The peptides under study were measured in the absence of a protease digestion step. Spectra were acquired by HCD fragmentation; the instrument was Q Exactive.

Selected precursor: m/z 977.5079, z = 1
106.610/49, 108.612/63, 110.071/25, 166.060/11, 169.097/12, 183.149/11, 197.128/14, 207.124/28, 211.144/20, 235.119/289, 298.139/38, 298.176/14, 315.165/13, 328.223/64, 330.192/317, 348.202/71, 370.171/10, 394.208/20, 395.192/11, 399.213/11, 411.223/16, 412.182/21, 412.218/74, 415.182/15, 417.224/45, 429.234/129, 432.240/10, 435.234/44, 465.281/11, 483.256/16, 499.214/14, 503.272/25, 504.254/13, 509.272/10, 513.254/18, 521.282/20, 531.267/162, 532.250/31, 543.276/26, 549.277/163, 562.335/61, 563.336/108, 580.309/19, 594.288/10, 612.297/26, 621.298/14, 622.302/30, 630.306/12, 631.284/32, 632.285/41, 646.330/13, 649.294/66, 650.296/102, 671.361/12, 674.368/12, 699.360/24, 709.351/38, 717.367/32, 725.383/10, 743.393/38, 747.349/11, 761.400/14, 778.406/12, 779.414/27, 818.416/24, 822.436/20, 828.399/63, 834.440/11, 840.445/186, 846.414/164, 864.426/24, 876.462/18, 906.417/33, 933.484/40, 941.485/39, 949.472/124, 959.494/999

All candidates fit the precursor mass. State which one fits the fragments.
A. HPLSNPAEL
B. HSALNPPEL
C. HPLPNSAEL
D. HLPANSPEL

HPLSNPAEL, candidate A. Compare the matched b and y ions: 12 for A, 3 for B, 8 for C and 5 for D.

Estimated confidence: 99%
Fragment matches: 429.23: y4; 543.28: y5 +N; 630.31: y6 +S; 743.39: y7 +L; 840.45: y8 +P; 235.12: b2 +HP; 348.20: b3 +L; 435.23: b4 +S; 549.28: b5 +N; 646.33: b6 +P; 717.37: b7 +A; 846.41: b8 +E; 411.22: y4-18; 612.30: y6-18; 725.38: y7-18; 822.44: y8-18; 417.22: b4-18; 531.27: b5-18; 532.25: b5-17; 699.36: b7-18; 828.40: b8-18; 207.12: a2; 521.28: a5; 818.42: a8; 959.49: p-18; 169.10: internal-PA; 183.15: internal-PL-28; 211.14: internal-PL; 298.14: internal-PAE; 298.18: internal-PLS; 315.17: internal-LSN; 370.17: internal-SNPA; 412.18: internal-NPAE; 412.22: internal-PLSN; 509.27: internal-PLSNP; 580.31: internal-PLSNPA; 110.07: immonium H